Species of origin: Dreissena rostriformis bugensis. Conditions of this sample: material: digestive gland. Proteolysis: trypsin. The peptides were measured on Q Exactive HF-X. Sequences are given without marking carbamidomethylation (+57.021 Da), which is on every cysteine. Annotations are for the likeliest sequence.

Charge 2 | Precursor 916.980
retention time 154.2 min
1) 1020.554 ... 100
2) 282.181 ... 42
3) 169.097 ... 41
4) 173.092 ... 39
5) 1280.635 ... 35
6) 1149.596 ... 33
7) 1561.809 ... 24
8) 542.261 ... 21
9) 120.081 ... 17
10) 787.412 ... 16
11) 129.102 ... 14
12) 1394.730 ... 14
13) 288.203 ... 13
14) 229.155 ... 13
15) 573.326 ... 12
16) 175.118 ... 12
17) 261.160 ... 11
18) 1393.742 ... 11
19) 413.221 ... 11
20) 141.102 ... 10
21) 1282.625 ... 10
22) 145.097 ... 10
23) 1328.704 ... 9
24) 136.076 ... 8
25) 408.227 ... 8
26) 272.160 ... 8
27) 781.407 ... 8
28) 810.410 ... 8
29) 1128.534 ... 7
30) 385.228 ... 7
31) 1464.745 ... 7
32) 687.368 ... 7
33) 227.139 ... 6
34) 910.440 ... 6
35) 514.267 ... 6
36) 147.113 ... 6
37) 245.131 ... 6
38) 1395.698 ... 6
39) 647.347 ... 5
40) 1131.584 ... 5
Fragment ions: y1 +R (175.118); y2 +I (288.203); y5 +MVE (647.347); y6 +Y (810.410); y8 +PI (1020.554); y9 +E (1149.596); y10 +M (1280.635); y12 +AL (1464.745); y13 +P (1561.809); y13(2+) (781.407); b2 +TA (173.092); b3 +V (272.160); y9-H2O (1131.584); a2 (145.097); internal PA-CO (141.102); internal PA (169.097); internal LM (245.131); internal PAL (282.181); internal PALM (413.221); internal PALME (542.261); Imm-Y (136.076)
Hits: {"TAVPALMEPIYMVEIR": "confident, 99%"}
PTMs: none
Formula: C83H137N19O23S2
Bond coverage: 10 of 15
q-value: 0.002
Measured neutral mass: 1831.945 Da
Order not shown by the fragments: T1-A2, A5-L6, P9-I10, M12-E14